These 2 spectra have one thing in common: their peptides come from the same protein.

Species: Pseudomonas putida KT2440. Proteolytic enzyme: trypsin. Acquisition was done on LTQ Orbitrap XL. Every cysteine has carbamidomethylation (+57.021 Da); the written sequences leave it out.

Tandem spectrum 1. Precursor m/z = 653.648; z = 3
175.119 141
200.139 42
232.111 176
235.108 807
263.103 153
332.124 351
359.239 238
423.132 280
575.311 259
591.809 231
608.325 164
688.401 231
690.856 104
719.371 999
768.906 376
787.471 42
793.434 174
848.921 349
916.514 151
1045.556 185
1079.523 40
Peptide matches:
#1 DFCVGPTHEEVITDLAR: confident
Fragment matches:
  175.119 y1
  235.108 a2
  263.103 b2
  359.239 y3
  423.132 b3
  575.311 y5
  591.809 y10 2+
  688.401 y6
  690.856 y12 2+
  719.371 y13 2+
  768.906 y14 2+
  787.471 y7
  848.921 y15 2+
  916.514 y8
  1045.556 y9

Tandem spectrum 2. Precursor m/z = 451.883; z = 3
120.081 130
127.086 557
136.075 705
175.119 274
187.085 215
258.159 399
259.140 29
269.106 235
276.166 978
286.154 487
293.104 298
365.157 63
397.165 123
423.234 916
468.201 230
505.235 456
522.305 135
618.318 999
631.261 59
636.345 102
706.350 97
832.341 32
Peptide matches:
#1 MHQAYSNVFTR: confident
Fragment matches:
  120.081 imm(F)
  136.075 imm(Y)
  175.119 y1
  259.140 y2-NH3
  269.106 b2
  276.166 y2
  397.165 b3
  423.234 y3
  468.201 b4
  522.305 y4
  631.261 b5
  636.345 y5
  706.350 y6-NH3
  832.341 b7

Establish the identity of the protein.
Proline--tRNA ligase (proS, Q88NK2).

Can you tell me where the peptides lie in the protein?
DFCVGPTHEEVITDLAR (103-119), MHQAYSNVFTR (177-187).

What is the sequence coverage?
Residue count: 28 covered of 571 total (5%).